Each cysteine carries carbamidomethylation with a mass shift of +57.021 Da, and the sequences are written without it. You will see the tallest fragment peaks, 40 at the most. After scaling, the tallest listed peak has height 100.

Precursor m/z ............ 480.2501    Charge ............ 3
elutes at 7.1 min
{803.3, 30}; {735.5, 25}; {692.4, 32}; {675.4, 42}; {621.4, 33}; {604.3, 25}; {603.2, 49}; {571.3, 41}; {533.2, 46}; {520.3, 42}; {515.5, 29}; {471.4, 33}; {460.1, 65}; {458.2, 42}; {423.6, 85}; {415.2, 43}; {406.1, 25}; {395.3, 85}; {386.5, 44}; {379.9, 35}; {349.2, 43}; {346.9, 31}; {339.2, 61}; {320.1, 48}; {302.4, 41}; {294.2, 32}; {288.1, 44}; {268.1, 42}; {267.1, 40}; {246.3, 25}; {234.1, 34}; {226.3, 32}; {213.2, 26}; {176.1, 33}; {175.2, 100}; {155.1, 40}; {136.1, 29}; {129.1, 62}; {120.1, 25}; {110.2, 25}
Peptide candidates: {"KFMITGGNLQDSK": "confident, 99%"}
Modifications: none
Molecular formula: C62H103N17O20S
Calculated mass: 1437.7286 Da
Precursor mass error: -0.1 ppm
Intensity explained: 19%
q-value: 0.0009
Residues whose order the peaks leave open: K1-I4, N8-Q10, S12-K13
What each peak is:
- immonium F, 120.1
- y(1)-H2O, 129.1
- y(2), 234.1
- y(3), 349.2
- b(4), 520.3
- b(11)(2+), 603.2
- b(5), 621.4
- b(7), 735.5

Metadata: Digested with trypsin. Analysis was carried out on Orbitrap Fusion Lumos. MS2 resolution: low (0.5 m/z tolerance).